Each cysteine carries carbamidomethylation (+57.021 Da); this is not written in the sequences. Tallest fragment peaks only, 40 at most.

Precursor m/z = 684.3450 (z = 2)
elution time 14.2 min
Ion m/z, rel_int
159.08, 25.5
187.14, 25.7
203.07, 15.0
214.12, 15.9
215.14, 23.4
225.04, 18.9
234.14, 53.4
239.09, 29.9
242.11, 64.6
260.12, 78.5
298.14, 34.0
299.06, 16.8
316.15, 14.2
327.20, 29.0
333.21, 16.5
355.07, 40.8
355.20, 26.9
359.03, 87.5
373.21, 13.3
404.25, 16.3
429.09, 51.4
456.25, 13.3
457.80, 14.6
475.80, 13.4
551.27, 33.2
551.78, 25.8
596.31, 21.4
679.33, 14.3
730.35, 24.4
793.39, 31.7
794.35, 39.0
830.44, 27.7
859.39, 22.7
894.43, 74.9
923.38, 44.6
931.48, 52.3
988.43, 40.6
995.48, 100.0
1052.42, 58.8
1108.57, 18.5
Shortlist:
- TGTLTTNQM[Oxidation]AVSK, probability 99%
PTMs: oxidation on M9 | Chemical formula: C55H98N16O22S | Theoretical neutral mass: 1366.6762 Da | Precursor error: -0.6 ppm | Matched intensity: 48% | Bonds covered: 8 of 12 | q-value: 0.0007 | Observed mass: 1366.675 Da | Stretches of unproven order: T1-G2, N7-M9, S12-K13
Peak assignments:
995.48,y9
260.12,b3
894.43,y8
242.11,b3-H2O
234.14,y2
931.48,y9-CH4SO
793.39,y7
355.20,b4-H2O
187.14,int. TL-CO
159.08,b2
215.14,int. TL
596.31,y11-H2O 2+
1108.57,y10
333.21,y3
404.25,y4
456.25,b5-H2O
373.21,b4

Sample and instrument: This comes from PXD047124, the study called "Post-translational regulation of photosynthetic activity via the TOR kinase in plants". Sample organism: Nicotiana benthamiana. Experimental condition: material: leaf; treatment: biotin labelling; time: 30 min; extract: streptavidin enrichment of biotinylated proteins. The digesting enzyme was trypsin. The spectra come from Q Exactive, and fragmentation was by HCD.